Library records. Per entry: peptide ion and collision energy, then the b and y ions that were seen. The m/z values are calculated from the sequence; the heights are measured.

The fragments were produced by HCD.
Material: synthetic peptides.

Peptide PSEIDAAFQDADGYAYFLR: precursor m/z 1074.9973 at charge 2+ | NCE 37
175.119	338	y1+
185.092	339	b2+
288.203	88	y2+
314.135	652	b3+
427.219	154	b4+
435.271	96	y3+
542.246	180	b5+
598.335	98	y4+
613.283	82	b6+
669.372	78	y5+
889.457	999	y7+
1004.484	101	y8+
1075.521	448	y9+
1190.548	222	y10+
1318.606	185	y11+
1465.675	296	y12+
1536.712	132	y13+
1607.749	91	y14+

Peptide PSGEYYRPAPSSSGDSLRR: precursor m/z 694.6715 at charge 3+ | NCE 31
175.119	795	y1+
185.092	349	b2+
266.172	999	y4++
371.156	188	b4+
615.315	485	y12++
853.384	199	b7+
856.429	164	y15++
920.950	171	y16++
949.461	722	y17++
950.437	152	b8+
954.448	474	b18++
992.977	792	y18++
1551.671	186	b15+

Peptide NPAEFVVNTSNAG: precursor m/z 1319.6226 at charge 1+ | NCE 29
212.103	97	b2+
412.183	401	b4+
559.251	695	b5+
658.320	999	b6+
757.388	411	b7+
871.431	114	b8+

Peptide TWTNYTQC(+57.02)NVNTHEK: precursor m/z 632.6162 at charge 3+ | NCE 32
147.113	250	y1+
276.155	201	y2+
288.134	999	b2+
389.182	71	b3+
413.214	367	y3+
501.227	133	y8++
514.262	347	y4+
565.256	137	y9++
615.780	328	y10++
628.305	817	y5+
666.288	113	b5+
697.312	286	y11++
727.373	450	y6+
754.333	136	y12++
804.857	457	y13++
841.416	595	y7+
1001.447	931	y8+
1129.505	268	y9+
1230.553	475	y10+
1393.616	82	y11+

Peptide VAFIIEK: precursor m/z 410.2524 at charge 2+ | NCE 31
147.113	345	y1+
171.113	609	b2+
276.155	514	y2+
318.181	88	b3+
325.200	66	y5++
389.239	745	y3+
502.324	273	y4+
649.392	987	y5+
720.429	999	y6+

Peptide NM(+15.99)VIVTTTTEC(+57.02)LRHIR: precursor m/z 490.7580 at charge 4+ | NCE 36
175.119	999	y1+
262.086	660	b2+
361.154	644	b3+
425.262	126	y3+
427.743	209	y6++
474.238	512	b4+
492.264	413	y7++
542.788	857	y8++
558.276	75	b14+++
573.307	128	b5+
593.311	897	y9++
643.835	561	y10++
694.359	289	y11++

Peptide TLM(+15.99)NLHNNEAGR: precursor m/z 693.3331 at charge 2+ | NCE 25
215.139	100	b2+
232.140	65	y2+
303.178	217	y3+
362.174	40	b3+
476.217	64	b4+
512.750	113	y9++
546.263	108	y5+
586.267	999	y10++
589.301	127	b5+
642.809	198	y11++
660.306	370	y6+
726.360	173	b6+
797.365	733	y7+
840.403	44	b7+
910.449	135	y8+
1024.492	284	y9+
1083.489	107	b9+
1154.526	61	b10+
1171.527	59	y10+

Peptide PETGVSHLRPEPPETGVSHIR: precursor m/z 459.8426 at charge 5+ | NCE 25
175.119	109	y1+
213.135	133	y3++
227.103	303	b2+
256.651	495	y4++
257.149	139	y7+++
288.203	108	y2+
328.150	109	b3+
334.696	122	y6++
385.219	268	y7++
401.875	467	b11+++
411.211	561	b8++
425.262	293	y3+
434.226	927	b12+++
440.230	113	y12+++
449.741	110	y8++
484.240	92	b5+
489.262	249	b9++
492.264	119	y13+++
498.267	434	y9++
509.591	299	b14+++
512.294	999	y4+
529.958	199	y14+++
543.274	177	b15+++
546.793	438	y10++
562.281	292	b16+++
575.645	246	y15+++
595.304	122	b17+++
602.309	410	b11++
650.836	278	b12++
656.685	161	y18+++
763.884	108	b14++
769.432	129	y7+
842.918	204	b16++

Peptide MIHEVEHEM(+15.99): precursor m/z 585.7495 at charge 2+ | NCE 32
166.053	126	y1+
245.132	51	b2+
295.096	75	y2+
382.191	274	b3+
432.155	146	y3+
438.705	116	b7++
463.687	999	y7++
503.227	59	b8++
511.233	123	b4+
520.229	95	y8++
561.197	85	y4+
610.302	58	b5+
660.266	185	y5+
739.344	112	b6+
789.308	310	y6+
876.403	44	b7+
926.367	262	y7+
1005.446	16	b8+
1039.451	22	y8+

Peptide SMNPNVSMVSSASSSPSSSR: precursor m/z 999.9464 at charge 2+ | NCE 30
219.080	101	b2+
262.151	22	y2+
333.123	108	b3+
349.183	29	y3+
430.175	30	b4+
533.268	249	y5+
544.218	30	b5+
620.300	131	y6+
643.287	280	b6+
707.332	119	y7+
730.319	39	b7+
794.364	238	y8+
833.889	493	y17++
861.359	33	b8+
865.401	191	y9+
890.910	90	y18++
952.433	297	y10+
960.428	42	b9+
1039.465	999	y11+
1138.533	485	y12+
1269.574	298	y13+
1356.606	928	y14+
1455.674	129	y15+
1569.717	36	y16+
1666.770	142	y17+

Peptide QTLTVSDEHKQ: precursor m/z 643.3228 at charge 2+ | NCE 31
147.076	167	y1+
230.114	361	b2+
275.171	299	y2+
343.198	99	b3+
412.230	274	y3+
421.704	78	y7++
444.245	41	b4+
472.228	160	y8++
528.770	45	y9++
541.273	194	y4+
570.288	34	b10++
656.300	182	y5+
743.332	999	y6+
842.400	579	y7+
943.448	570	y8+
1011.474	30	b9+
1056.532	406	y9+
1157.580	41	y10+

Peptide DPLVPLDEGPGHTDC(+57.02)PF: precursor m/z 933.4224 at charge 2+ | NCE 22
213.087	38	b2+
263.139	185	y2+
326.171	955	b3+
423.170	37	y3+
425.239	999	b4+
635.376	26	b6+
721.306	531	y13++
770.840	71	y14++
802.357	35	b15++
827.383	35	y15++
875.909	29	y16++
879.446	47	b8+
930.377	33	y8+
987.399	38	y9+
1116.442	37	y10+
1441.605	626	y13+

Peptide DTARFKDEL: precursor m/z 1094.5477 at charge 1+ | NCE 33
217.082	43	b2+
288.119	16	b3+
444.220	167	b4+
504.266	84	y4+
591.289	41	b5+
651.335	52	y5+
719.383	261	b6+
807.436	19	y6+
834.410	999	b7+
878.473	28	y7+
963.453	168	b8+
979.521	625	y8+